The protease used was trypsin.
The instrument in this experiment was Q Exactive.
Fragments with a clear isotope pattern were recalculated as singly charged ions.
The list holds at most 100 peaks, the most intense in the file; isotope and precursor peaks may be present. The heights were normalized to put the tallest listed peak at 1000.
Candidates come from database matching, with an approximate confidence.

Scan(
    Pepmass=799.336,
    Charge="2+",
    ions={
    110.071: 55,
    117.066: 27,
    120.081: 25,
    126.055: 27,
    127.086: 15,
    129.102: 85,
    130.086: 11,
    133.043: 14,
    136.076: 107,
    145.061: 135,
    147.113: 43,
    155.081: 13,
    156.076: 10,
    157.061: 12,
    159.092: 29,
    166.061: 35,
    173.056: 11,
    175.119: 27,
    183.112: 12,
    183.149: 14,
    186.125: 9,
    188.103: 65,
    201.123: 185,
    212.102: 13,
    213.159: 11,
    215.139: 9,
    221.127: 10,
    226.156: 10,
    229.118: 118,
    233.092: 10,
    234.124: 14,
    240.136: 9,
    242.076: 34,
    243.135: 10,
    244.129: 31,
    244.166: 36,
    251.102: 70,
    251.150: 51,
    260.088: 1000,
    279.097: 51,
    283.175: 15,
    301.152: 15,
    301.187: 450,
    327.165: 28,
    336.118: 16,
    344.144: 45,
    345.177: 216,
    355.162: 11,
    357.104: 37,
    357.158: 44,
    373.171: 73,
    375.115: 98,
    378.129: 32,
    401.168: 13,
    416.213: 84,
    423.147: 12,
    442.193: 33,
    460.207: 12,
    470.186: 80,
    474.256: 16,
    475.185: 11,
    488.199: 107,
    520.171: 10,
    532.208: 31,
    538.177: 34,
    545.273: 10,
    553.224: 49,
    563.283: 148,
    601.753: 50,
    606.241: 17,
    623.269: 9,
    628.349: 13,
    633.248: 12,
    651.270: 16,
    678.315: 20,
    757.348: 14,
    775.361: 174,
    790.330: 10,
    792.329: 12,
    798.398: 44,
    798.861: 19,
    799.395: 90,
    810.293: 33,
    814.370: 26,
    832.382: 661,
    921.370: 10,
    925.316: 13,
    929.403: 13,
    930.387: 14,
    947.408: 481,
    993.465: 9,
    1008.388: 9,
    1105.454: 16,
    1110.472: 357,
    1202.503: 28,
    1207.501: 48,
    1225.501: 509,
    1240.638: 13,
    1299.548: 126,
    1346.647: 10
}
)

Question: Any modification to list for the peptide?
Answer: No.

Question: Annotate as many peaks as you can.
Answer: y1 +K 147.11, y2 +P 244.17, y3 +G 301.19, y4 +D 416.21, y5 +F 563.28, y6 +D 678.32, y7 +P 775.36, y8 +G 832.38, y9 +D 947.41, y10 +Y 1110.47, y11 +D 1225.50, b2 +SG 145.06, b3 +D 260.09, b4 +I 373.17, b5 +D 488.20, y1-H2O 129.10, y1-NH3 130.09, y2-H2O 226.16, y3-H2O 283.18, y5-H2O 545.27, y7-H2O 757.35, y8-H2O 814.37, y9-H2O 929.40, y9-NH3 930.39, b3-H2O 242.08, b4-H2O 355.16, b5-H2O 470.19, b6-H2O 633.25, a2 117.07, a4 345.18, a5 460.21, parent-H2O²⁺ 790.33, GP-CO internal 127.09, GP internal 155.08, GD internal 173.06, DI-CO internal 201.12, DI internal 229.12, DY-CO internal 251.10, DY internal 279.10, YDG internal 336.12, DID internal 344.14, DFD internal 378.13, GDID internal 401.17, PDFD internal 475.19, imm. F 120.08, imm. Y 136.08

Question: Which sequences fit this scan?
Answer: SGDIDYDGPDFDGPK (confidence 0.99)

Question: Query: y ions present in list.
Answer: y1, y2, y3, y4, y5, y6, y7, y8, y9, y10 and y11.

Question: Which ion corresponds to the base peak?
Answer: Peak at m/z 260.088, assigned b3: the first 3 residues (SGD), charge 1+.

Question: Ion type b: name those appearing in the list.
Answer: b2, b3, b4 and b5.

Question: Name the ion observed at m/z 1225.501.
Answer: m/z 1225.501 is due to y11, that is, the last 11 residues (DYDGPDFDGPK), charge 1+.